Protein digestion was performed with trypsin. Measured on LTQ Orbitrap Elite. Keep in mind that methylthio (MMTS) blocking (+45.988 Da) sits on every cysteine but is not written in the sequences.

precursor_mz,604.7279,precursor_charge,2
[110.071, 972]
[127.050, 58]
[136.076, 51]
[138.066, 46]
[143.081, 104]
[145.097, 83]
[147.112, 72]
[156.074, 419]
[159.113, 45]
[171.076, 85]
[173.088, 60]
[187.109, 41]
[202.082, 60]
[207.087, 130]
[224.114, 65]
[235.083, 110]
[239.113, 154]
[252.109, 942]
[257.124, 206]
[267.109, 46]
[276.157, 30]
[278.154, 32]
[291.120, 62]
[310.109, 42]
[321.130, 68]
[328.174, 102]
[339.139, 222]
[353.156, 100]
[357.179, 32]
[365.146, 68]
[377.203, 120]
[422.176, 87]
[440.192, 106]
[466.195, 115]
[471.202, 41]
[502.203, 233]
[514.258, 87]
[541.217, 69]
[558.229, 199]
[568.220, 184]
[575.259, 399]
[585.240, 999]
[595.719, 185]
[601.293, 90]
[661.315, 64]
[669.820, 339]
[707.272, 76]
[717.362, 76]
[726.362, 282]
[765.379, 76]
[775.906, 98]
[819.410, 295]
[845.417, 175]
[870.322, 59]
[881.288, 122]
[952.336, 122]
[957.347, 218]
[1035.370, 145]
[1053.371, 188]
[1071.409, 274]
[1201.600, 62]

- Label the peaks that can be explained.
  156.074 y1; 257.124 y2; 870.322 y7; 957.347 y8; 252.109 b2; 339.139 b3; 502.203 b4; 881.288 b7; 952.336 b8; 1053.371 b9; 138.066 y1-H2O; 239.113 y2-H2O; 235.083 b2-NH3; 321.130 b3-H2O; 585.240 b5-H2O; 1035.370 b9-H2O; 224.114 a2; 595.719 prec-H2O++; 202.082 int. NS; 365.146 int. NSY; 466.195 int. NSYT; 110.071 immonium H; 136.076 immonium Y

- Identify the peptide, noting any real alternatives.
  - HNSYTCEATH	99%

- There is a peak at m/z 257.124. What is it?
  The identity of the m/z 257.124 peak is y2: the last 2 residues (TH), charge 1+.

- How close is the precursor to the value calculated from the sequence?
  Using the theoretical m/z of 604.7266, one obtains an error of +2.2 ppm.